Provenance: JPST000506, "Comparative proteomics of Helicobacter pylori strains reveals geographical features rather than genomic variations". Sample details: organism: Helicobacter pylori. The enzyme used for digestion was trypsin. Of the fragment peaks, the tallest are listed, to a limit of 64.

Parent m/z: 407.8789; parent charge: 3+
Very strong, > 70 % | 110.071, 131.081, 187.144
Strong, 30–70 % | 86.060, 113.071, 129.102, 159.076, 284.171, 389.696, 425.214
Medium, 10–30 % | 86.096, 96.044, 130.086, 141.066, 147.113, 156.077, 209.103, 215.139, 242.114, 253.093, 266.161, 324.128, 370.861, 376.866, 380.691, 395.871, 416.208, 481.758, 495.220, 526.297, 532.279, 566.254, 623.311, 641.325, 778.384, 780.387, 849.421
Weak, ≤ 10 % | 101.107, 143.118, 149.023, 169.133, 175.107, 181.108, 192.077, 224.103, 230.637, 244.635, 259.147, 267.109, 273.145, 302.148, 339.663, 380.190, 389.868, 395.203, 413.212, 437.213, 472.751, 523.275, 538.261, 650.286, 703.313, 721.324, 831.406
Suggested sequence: GTTIAHDIEHK
Chance of being right: 0.99
Molecular formula: C52H84N16O18
Precursor error: -0.1 ppm
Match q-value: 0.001
Protein match: Small ribosomal subunit protein uS5 (rpsE, P66572)
Protein positions: 76-86
Precursor neutral mass: 1220.615 Da
What each peak is:
| m/z | ion |
|---|---|
| 147.113 | y1 |
| 284.171 | y2 |
| 413.212 | y3 |
| 526.297 | y4 |
| 641.325 | y5 |
| 778.384 | y6 |
| 389.696 | y6(2+) |
| 849.421 | y7 |
| 425.214 | y7(2+) |
| 481.758 | y8(2+) |
| 532.279 | y9(2+) |
| 159.076 | b2 |
| 538.261 | b10(2+) |
| 129.102 | y1-18 |
| 130.086 | y1-17 |
| 266.161 | y2-18 |
| 395.203 | y3-18 |
| 623.311 | y5-18 |
| 380.691 | y6-18(2+) |
| 831.406 | y7-18 |
| 416.208 | y7-18(2+) |
| 472.751 | y8-18(2+) |
| 523.275 | y9-18(2+) |
| 141.066 | b2-18 |
| 242.114 | b3-18 |
| 339.663 | b7-18(2+) |
| 131.081 | a2 |
| 181.108 | int(AH-28) |
| 187.144 | int(TI-28) |
| 209.103 | int(AH) |
| 215.139 | int(TI) |
| 253.093 | int(HD) |
| 267.109 | int(EH) |
| 324.128 | int(AHD) |
| 380.190 | int(IEH) |
| 437.213 | int(IAHD) |
| 495.220 | int(HDIE) |
| 86.096 | immonium L/I |
| 101.107 | immonium K |
| 110.071 | immonium H |